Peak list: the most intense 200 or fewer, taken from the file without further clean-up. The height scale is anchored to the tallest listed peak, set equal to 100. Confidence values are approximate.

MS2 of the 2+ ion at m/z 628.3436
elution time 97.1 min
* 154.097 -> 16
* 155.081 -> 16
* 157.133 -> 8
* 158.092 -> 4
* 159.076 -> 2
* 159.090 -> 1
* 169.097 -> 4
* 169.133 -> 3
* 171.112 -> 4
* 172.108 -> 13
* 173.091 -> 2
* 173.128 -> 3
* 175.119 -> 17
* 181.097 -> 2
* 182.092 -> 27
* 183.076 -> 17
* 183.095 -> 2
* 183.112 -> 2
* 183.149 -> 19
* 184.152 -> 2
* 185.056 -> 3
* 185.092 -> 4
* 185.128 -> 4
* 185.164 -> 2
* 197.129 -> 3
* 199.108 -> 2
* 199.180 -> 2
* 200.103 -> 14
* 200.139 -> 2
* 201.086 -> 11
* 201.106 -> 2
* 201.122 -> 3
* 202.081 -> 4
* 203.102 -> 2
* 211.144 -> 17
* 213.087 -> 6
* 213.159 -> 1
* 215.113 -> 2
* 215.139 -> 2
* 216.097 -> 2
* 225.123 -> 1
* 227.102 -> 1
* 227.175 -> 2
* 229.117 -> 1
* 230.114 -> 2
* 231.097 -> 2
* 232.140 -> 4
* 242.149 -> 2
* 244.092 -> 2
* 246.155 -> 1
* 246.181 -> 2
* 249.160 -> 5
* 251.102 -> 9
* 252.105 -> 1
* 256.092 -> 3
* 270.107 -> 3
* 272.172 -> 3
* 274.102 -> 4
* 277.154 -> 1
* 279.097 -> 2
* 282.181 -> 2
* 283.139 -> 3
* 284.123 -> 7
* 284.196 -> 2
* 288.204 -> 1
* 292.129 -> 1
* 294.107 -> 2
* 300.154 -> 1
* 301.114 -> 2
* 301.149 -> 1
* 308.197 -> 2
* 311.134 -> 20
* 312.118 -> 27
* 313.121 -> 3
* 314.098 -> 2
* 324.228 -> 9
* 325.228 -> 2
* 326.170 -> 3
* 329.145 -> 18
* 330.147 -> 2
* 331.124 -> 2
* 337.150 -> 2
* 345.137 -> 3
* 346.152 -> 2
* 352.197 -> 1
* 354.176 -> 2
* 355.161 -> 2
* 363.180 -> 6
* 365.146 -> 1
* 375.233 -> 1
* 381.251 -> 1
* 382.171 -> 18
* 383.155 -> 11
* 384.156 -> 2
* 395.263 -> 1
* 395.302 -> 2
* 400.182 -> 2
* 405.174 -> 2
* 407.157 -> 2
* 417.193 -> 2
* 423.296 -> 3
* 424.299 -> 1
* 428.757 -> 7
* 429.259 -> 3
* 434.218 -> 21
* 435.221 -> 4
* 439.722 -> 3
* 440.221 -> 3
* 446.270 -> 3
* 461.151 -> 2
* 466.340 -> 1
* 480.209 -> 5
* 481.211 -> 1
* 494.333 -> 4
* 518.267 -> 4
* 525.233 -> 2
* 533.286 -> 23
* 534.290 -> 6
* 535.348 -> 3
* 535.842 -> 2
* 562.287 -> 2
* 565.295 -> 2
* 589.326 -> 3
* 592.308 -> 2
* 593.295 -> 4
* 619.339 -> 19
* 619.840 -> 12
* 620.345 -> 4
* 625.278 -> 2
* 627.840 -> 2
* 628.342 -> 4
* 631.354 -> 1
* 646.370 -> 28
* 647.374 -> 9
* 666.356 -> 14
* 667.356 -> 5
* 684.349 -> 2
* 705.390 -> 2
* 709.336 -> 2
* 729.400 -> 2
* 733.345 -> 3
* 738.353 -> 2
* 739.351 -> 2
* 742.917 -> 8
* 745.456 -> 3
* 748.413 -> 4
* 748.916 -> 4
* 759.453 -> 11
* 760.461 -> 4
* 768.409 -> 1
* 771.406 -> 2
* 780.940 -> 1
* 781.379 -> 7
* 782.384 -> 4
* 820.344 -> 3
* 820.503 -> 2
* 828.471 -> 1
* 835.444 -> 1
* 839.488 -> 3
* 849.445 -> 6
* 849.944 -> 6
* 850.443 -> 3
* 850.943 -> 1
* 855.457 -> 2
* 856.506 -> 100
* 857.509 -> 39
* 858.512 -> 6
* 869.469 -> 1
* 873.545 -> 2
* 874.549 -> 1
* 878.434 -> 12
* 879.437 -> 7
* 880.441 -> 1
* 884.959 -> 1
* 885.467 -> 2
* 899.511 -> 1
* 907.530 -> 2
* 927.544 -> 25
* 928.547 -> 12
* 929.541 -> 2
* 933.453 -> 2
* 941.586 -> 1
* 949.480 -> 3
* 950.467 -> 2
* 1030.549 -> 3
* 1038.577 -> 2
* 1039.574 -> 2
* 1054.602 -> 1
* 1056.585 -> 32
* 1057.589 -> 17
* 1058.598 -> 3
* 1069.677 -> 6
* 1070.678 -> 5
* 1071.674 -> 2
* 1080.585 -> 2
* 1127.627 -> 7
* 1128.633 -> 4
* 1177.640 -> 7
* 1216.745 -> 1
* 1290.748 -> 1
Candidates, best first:
#1 QAEAPLLVAMGR (0.99)
Formula: C54H94N16O16S; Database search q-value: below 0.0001; From protein: [acyl-carrier-protein] S-malonyltransferase (SPO0586, Q5LVV9); Location: 324-335; Neutral mass: 1254.673 Da; Residues whose order the peaks leave open: none
Fragment annotation: y1 175.119, y2 232.140, y3 363.180, y4 434.218, y5 533.286, y6 646.370, y7 759.453, y8 856.506, y8++ 428.757, y9 927.544, y10 1056.585, y11 1127.627, b2 200.103, b3 329.145, b4 400.182, y1-NH3 158.092, y2-NH3 215.113, y3-NH3 346.152, y4-NH3 417.193, y8-NH3 839.488, y10-H2O 1038.577, b2-H2O 182.092, b2-NH3 183.076, b3-H2O 311.134, b3-NH3 312.118, b4-H2O 382.171, b4-NH3 383.155, b5-NH3 480.209, b6-H2O 592.308, b6-NH3 593.295, b7-H2O 705.390, a2 172.108, a3 301.149, precursor-H2O++ 619.339, precursor++ 628.342, int AP 169.097, int VA 171.112, int AE-CO 173.091, int PL-CO 183.149, int LV-CO 185.164, int LL-CO 199.180, int AE 201.086, int PL 211.144, int LV 213.159, int LL 227.175, int APL 282.181, int LVA 284.196, int PLL 324.228, int APLL 395.263, int PLLV 423.296, int PLLVA 494.333, b2-H2O M+1 183.095, int PL-CO M+1 184.152, b2 M+1 201.106, b3-NH3 M+1 313.121, int PLL M+1 325.228, b3 M+1 330.147, b4-NH3 M+1 384.156, int PLLV M+1 424.299, y8++ M+1 429.259, y4 M+1 435.221, b5-NH3 M+1 481.211, y5 M+1 534.290, precursor-H2O++ M+1 619.840, precursor-H2O++ M+2 620.345, y6 M+1 647.374, y7 M+1 760.461, y8 M+1 857.509, y8 M+2 858.512, y9 M+1 928.547, y10-H2O M+1 1039.574, y10 M+1 1057.589, y10 M+2 1058.598, y11 M+1 1128.633
Probably co-isolated: AAVHDMILQLPDGYDTHITAGGGR/4 at m/z 627.81, with b3 242.149, y6 518.267, b6 625.278, y7 631.354, y8 768.409

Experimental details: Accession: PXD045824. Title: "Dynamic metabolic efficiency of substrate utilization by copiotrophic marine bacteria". The study covers Alteromonas macleodii and Ruegeria pomeroyi DSS-3. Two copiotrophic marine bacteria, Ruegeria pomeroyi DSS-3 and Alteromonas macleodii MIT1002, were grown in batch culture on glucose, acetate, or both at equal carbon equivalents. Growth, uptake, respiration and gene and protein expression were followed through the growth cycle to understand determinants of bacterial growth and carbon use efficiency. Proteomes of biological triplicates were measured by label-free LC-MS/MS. The sample: strain: DSS-3; material: cells; medium: acetate. Protease: trypsin. The instrument was Orbitrap Fusion.